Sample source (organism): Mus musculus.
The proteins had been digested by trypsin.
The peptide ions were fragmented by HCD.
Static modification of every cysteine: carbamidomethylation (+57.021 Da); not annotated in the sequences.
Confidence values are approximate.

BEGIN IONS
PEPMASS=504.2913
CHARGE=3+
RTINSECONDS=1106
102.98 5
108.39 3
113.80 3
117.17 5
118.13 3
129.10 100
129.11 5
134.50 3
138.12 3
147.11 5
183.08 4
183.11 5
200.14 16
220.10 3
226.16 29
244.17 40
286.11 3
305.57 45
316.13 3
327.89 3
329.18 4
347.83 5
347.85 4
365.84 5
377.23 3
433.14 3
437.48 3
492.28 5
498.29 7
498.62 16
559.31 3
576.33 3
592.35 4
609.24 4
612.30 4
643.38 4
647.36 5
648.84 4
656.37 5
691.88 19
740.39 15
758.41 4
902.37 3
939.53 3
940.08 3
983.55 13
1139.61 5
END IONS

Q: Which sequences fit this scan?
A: KAEAKPKDEAAKPK (confident)

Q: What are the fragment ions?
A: y1-H2O at 129.10, y1 at 147.11, b2-NH3 at 183.11, b2 at 200.14, y2-H2O at 226.16, y2 at 244.17, b3 at 329.18, b7²⁺ at 377.23, y9²⁺ at 492.28, p-H2O³⁺ at 498.29, p-NH3³⁺ at 498.62, internal-PKDEAA at 612.30, y6 at 643.38, y12-H2O²⁺ at 647.36, y12²⁺ at 656.37, y13²⁺ at 691.88, y7-H2O at 740.39, y7 at 758.41, y9 at 983.55, b11 at 1139.61